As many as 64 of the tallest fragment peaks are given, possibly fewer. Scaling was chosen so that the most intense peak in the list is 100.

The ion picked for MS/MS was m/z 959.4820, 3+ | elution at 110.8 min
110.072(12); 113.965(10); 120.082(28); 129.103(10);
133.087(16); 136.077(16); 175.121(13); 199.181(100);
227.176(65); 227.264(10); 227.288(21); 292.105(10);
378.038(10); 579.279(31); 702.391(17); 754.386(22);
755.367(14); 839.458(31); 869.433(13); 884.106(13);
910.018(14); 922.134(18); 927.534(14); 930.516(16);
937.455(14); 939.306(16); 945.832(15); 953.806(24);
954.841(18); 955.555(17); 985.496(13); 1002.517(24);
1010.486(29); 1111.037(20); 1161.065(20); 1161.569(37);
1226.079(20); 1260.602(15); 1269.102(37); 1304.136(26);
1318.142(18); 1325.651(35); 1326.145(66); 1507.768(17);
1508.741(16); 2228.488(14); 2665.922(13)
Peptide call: LILSETSIFDVLPNFFYHSNQVVR, carrying a calcium ion in place of two protons (+37.947 Da) at an undetermined site
Confidence: about even
Peaks accounted for: imm(H) (110.072); imm(F) (120.082); imm(Y) (136.077); y1 (175.121); a2 (199.181); b2 (227.176); y6 (702.391); y12(2+) (754.386); y7 (839.458); y22(3+) (884.106); precursor-NH3(3+) (953.806); y8-NH3 (985.496); y8 (1002.517); y16(2+) (1010.486); y19(2+) (1161.065); y19(2+) isotope (1161.569); y21-NH3(2+) (1260.602); y21(2+) (1269.102); y22(2+) (1325.651); y22(2+) isotope (1326.145); y12 (1507.768)

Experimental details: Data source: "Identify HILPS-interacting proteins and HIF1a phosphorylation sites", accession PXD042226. Sample from Homo sapiens. The sample: material: RNA pull-down eluate; treatment: bait: biotinylated antisense HILPS RNA (control). The peptides result from digestion with trypsin. The measurements used Q Exactive as the mass spectrometer and HCD for fragmentation.